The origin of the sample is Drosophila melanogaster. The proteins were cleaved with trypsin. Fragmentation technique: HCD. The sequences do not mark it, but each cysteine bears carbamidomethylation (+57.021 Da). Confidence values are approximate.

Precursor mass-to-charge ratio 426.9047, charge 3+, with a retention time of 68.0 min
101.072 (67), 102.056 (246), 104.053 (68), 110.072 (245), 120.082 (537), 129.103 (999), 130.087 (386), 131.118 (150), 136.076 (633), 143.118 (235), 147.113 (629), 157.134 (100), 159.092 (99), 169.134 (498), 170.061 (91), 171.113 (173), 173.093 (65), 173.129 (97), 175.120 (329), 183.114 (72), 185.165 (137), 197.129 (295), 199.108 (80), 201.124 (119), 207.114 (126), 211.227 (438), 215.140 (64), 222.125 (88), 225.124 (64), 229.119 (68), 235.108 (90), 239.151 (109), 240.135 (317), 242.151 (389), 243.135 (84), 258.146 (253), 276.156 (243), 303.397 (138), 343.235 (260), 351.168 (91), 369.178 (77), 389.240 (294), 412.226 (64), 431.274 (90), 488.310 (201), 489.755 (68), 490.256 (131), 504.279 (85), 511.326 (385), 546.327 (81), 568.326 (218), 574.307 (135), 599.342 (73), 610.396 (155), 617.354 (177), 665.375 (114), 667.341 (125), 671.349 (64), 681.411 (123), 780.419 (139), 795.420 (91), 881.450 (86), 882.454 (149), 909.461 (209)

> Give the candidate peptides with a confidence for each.
1. LQKEYEVLEK (confident)

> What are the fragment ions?
immonium Q = 101.07; immonium E = 102.06; y1-H2O = 129.10; y1-NH3 = 130.09; immonium Y = 136.08; y1 = 147.11; b2-NH3 = 225.12; b2 = 242.15; y2-H2O = 258.15; y2 = 276.16; y3 = 389.24; y4 = 488.31; y9-H2O²⁺ = 574.31; y5-H2O = 599.34; y5 = 617.35; y6 = 780.42; y7 = 909.46

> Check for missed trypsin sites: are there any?
1, after K3.